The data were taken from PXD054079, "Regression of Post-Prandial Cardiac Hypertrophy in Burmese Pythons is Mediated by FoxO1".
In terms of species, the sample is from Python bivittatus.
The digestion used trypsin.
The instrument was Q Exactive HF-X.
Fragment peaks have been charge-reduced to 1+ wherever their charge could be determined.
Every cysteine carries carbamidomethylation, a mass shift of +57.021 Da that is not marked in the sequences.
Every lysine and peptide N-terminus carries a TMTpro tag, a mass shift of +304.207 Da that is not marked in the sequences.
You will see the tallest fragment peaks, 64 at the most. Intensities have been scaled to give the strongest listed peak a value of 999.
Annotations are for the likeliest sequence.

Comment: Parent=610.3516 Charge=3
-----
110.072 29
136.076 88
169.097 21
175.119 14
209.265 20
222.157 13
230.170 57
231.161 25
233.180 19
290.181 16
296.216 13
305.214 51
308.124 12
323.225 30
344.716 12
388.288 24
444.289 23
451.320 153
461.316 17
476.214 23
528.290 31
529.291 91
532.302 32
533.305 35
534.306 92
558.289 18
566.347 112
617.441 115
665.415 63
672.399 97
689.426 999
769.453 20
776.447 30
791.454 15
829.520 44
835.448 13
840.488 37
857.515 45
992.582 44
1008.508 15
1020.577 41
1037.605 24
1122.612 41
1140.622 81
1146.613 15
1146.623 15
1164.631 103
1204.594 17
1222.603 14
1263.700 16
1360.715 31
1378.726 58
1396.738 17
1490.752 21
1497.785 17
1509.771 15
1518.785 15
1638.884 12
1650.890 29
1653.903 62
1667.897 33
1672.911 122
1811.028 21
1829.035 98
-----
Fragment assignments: nothing assigned
Peptide: not identified
Neutral mass: 1828.033 Da